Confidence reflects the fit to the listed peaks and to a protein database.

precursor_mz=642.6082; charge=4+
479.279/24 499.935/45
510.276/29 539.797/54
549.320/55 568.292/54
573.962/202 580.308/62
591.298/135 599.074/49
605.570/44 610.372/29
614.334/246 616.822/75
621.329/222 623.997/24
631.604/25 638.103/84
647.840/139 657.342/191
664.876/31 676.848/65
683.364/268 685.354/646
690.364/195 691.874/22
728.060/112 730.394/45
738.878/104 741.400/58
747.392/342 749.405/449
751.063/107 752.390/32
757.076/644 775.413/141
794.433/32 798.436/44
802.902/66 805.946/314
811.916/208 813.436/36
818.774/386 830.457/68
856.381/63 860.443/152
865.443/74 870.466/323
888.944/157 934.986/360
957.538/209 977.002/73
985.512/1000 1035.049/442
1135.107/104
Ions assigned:
* 549.320 = y4
* 775.413 = y6 +PE
* 539.797 = y8²⁺ +FR
* 621.329 = y9²⁺ +Y
* 685.354 = y10²⁺ +Q
* 749.405 = y11²⁺ +K
* 499.935 = y11³⁺
* 805.946 = y12²⁺ +L
* 870.466 = y13²⁺ +E
* 934.986 = y14²⁺ +E
* 985.512 = y15²⁺ +T
* 657.342 = y15³⁺
* 1035.049 = y16²⁺ +V
* 690.364 = y16³⁺
* 728.060 = y17³⁺ +L
* 1135.107 = y18²⁺ +S
* 757.076 = y18³⁺
* 818.774 = y19³⁺ +K[+57.0215]
* 614.334 = y19⁴⁺
* 957.538 = b8
* 798.436 = b19³⁺
* 676.848 = y10-NH3²⁺
* 977.002 = y15-NH3²⁺
* 638.103 = parent-H2O⁴⁺
Sequence: IK[+57.0215]SLVTEELKQYFRPEFLNR
Match probability: 80%
Not ruled out: [+57.0215]-IKSLVTEELKQYFRPEFLNR, 5%
Positional isomers that this scan does not fully resolve.
Neutral mass: 2566.404 Da

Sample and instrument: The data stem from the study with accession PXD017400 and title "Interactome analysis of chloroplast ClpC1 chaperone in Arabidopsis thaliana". In terms of species, the sample is from Arabidopsis thaliana. Cleavage enzyme: trypsin. The data come from Q Exactive.